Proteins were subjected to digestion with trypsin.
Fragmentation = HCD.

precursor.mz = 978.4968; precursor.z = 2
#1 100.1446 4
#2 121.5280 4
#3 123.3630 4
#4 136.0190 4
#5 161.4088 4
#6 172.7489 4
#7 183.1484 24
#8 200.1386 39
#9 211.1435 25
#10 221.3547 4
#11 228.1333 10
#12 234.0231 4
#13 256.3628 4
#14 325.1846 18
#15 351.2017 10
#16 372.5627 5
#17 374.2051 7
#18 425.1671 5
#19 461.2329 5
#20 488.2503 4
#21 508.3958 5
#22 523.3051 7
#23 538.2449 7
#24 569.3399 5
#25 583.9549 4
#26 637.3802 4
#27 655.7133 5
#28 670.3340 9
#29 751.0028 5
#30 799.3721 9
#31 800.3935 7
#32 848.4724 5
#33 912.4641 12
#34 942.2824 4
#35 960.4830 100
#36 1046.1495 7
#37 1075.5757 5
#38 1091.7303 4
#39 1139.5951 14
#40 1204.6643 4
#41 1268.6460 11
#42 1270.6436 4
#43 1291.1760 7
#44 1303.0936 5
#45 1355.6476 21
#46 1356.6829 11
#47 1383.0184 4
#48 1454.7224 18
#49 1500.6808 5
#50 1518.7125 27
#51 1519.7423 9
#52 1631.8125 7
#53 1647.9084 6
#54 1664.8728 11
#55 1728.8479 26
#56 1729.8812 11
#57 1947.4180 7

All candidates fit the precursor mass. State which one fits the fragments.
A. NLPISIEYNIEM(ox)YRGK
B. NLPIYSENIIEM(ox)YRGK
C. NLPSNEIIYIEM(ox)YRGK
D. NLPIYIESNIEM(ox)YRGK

B fits best. Matched b and y ions per candidate: 9 for A, 12 for B, 8 for C and 10 for D.

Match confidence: 99%
Annotation:
a2	200.14
y12	1518.71
y14	1728.85
y11	1355.65
b3	325.18
y12-CH4SO	1454.72
y9	1139.60
y7	912.46
y10	1268.65
b2	228.13
y5	670.33
y6	799.37
y13	1631.81
PIY internal	374.21
y4	523.31
b7-NH3	800.39